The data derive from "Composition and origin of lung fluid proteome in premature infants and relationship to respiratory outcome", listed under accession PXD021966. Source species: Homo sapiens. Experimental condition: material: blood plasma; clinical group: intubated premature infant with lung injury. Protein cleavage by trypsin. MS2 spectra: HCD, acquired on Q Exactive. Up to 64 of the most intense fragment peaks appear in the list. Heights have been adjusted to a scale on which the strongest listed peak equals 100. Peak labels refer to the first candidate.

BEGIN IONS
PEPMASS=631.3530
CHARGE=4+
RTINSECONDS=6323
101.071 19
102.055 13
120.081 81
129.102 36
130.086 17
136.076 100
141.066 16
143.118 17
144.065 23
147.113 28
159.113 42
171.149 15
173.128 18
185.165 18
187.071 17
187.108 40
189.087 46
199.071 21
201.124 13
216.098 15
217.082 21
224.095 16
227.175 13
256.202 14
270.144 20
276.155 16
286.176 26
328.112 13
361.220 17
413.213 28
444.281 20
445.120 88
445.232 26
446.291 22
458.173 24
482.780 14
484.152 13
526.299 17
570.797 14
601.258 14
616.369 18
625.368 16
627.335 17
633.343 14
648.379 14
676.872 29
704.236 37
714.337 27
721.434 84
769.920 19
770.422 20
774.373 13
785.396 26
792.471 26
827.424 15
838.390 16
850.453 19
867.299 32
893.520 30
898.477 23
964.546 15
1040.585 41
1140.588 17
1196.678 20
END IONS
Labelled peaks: 147.113 y(1) | 721.434 y(6) | 361.220 y(6)^2+ | 792.471 y(7) | 893.520 y(8) | 1040.585 y(9) | 1196.678 y(11) | 648.379 y(12)^2+ | 187.071 b(2) | 601.258 b(6) | 714.337 b(7) | 827.424 b(8) | 129.102 y(1)-H2O | 130.086 y(1)-NH3 | 270.144 int TAP | 101.071 imm(Q) | 120.081 imm(F)
Best match: ADSQAQLLLSTVVGVFTAPGLH[+57.0215]LK, 35%